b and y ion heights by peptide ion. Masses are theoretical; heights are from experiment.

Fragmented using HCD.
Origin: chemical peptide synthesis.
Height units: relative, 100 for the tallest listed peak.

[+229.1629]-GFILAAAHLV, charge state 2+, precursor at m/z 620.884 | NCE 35
231.170 4 y2
287.192 1 b1
368.229 14 y3
434.260 6 b2
439.266 3 y4
505.803 36 b8^2
547.344 15 b3
562.345 8 b9^2
660.428 21 b4
731.465 32 b5
802.502 51 b6
873.540 100 b7
1010.598 1 b8

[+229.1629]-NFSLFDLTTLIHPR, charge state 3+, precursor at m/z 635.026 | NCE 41
175.119 30 y1
205.119 6 y3^2
261.661 3 y4^2
272.172 60 y2
344.213 28 b1
409.231 34 y3
491.282 42 b2
522.315 50 y4
578.314 97 b3
635.399 36 y5
691.398 89 b4
736.446 46 y6
837.494 46 y7
838.466 34 b5
950.578 12 y8
953.493 100 b6
1065.605 10 y9
1066.577 10 b7
1167.625 3 b8

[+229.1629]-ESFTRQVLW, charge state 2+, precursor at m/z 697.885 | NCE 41
205.097 47 y1
318.181 18 y2
359.213 51 b1
425.735 64 b5^2
446.245 41 b2
489.764 32 b6^2
539.298 28 b7^2
593.313 100 b3
595.840 11 b8^2
694.361 69 b4
701.409 11 y5
802.457 9 y6
850.462 51 b5
949.525 15 y7
1036.557 71 y8